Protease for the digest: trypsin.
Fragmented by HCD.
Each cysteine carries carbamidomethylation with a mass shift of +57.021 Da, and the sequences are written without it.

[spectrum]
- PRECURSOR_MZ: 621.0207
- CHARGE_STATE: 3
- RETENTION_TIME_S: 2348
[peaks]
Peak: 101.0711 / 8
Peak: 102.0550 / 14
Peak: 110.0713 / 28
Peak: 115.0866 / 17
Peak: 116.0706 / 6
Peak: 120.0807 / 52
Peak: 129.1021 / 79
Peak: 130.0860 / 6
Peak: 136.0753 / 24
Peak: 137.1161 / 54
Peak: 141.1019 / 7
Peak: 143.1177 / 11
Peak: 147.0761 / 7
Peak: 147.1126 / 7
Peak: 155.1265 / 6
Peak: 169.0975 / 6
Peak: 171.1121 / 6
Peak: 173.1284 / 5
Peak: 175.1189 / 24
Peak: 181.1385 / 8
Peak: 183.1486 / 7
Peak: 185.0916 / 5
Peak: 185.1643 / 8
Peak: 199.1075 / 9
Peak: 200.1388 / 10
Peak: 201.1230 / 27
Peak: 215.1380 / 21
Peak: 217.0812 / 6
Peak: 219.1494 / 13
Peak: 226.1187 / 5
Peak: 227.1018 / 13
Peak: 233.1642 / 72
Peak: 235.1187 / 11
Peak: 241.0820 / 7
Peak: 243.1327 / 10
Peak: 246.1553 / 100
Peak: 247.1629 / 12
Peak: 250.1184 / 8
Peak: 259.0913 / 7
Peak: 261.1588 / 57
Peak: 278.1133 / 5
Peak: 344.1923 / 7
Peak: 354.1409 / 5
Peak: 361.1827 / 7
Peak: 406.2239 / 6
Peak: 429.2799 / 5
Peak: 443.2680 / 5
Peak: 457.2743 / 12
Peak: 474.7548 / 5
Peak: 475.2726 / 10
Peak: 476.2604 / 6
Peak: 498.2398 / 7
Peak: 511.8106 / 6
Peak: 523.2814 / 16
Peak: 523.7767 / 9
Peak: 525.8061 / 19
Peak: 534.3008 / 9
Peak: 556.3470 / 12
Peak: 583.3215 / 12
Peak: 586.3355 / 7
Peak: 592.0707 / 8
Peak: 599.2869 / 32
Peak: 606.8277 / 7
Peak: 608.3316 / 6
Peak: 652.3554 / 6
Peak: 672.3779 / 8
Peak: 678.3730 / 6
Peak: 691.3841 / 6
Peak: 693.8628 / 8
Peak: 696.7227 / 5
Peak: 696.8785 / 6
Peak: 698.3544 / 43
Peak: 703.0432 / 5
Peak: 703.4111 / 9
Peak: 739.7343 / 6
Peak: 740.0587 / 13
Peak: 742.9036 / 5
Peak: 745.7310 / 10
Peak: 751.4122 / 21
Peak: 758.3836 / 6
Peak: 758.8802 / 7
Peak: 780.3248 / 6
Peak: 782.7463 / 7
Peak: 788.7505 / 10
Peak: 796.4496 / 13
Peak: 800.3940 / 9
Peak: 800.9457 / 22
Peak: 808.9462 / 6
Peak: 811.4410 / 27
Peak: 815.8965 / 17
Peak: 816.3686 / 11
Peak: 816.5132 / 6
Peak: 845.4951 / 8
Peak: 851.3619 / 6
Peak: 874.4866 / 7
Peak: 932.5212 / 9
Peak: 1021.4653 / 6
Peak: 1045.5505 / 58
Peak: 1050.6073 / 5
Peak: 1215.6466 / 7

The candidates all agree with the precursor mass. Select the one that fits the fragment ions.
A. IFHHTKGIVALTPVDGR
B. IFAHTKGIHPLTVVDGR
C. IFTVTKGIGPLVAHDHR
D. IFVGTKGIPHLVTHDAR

D. How many b and y ions does each candidate match? 4 for A, 4 for B, 4 for C and 22 for D.

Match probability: 0.99
Matched peaks: 246.1553: y2, 233.1642: a2, 1045.5505: y9, 261.1588: b2, 120.0807: Imm-F, 698.3544: y6, 599.2869: y5, 110.0713: Imm-H, 201.1230: int(VT), 811.4410: y7, 175.1189: y1, 800.9457: y15^2, 751.4122: y14^2, 525.8061: b10^2, 523.2814: y9^2, 457.2743: b9^2, 583.3215: y16^3, 235.1187: int(PH), 143.1177: int(GI-CO), 534.3008: y15^3, 703.4111: b7, 672.3779: y12^2, 361.1827: y3, 1215.6466: y11, 498.2398: y4, 874.4866: y16^2, 344.1923: int(GTKG), 608.3316: y11^2, 171.1121: int(GI), 406.2239: y7^2, 742.9036: y14-NH3^2, 474.7548: y8^2, 354.1409: int(THD), 173.1284: int(VT-CO), 1050.6073: b10